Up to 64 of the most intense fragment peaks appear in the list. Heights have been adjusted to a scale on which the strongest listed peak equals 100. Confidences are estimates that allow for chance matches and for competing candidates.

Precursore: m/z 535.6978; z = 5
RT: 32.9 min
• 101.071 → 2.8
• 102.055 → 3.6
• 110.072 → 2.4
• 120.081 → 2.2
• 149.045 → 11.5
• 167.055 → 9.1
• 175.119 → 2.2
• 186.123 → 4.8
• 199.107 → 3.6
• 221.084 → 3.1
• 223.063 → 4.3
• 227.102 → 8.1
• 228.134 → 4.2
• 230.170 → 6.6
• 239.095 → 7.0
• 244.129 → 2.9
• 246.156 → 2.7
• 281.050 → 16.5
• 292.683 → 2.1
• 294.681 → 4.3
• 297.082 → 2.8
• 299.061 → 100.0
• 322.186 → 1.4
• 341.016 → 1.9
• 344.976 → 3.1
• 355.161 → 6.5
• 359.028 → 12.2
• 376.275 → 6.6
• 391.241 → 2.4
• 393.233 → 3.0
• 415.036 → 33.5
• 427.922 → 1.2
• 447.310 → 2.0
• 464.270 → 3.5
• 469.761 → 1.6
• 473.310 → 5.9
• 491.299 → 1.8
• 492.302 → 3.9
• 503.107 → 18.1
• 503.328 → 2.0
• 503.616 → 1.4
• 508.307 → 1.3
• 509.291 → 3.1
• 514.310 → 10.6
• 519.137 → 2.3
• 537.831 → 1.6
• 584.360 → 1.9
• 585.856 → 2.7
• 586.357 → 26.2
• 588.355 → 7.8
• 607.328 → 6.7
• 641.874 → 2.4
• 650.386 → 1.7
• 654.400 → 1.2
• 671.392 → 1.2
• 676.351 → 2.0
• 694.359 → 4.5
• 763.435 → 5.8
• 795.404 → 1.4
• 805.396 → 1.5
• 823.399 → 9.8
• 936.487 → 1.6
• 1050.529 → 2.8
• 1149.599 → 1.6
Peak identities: 376.28 is y1 +K(tmt) | 491.30 is y2 +D | 246.16 is y2(2+) | 588.36 is y3 +P | 294.68 is y3(2+) | 473.31 is y4(2+) +K(tmt) | 537.83 is y5(2+) +E | 586.36 is y6(2+) +P | 391.24 is y6(3+) | 650.39 is y7(2+) +Q | 763.44 is y9(2+) +PE | 509.29 is y9(3+) | 393.23 is b1 +(tmt)-Y | 492.30 is b2 +V | 607.33 is b3 +D | 694.36 is b4 +S | 823.40 is b5 +E | 936.49 is b6 +I | 1050.53 is b7 +N | 1149.60 is b8 +V | 641.87 is y7-NH3(2+) | 676.35 is b4-H2O | 805.40 is b5-H2O | 795.40 is a5 | 355.16 is internal PEQ | 584.36 is internal PEK(tmt) | 101.07 is imm(Q) | 102.06 is imm(E) | 230.17 is intact tag
Likeliest peptide: (tmt)-YVDSEINVPEQPEK(tmt)PDK(tmt)
Posterior probability: 0.99
Modified residues: a TMT 6/10/11-plex tag on the N-terminus, a TMT 6/10/11-plex tag on K14 and a TMT 6/10/11-plex tag on K17
Precursor error: +2.1 ppm
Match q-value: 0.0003
Protein: DNA-directed RNA polymerase subunit beta' (rpoC, A0A6P1ZI03)
Residues: 1354-1370
Taxon: Oceanidesulfovibrio marinus
Observed mass: 2673.453 Da
Residues the ladder does not order: P9-E10

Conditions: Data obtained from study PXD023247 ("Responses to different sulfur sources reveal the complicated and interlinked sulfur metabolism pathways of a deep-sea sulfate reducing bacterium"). The origin of the sample is Oceanidesulfovibrio marinus. Conditions of this sample: run type: fraction series; strain: CS1; material: cells. The sample was digested using trypsin. Fragmentation: HCD; instrument: Q Exactive Plus.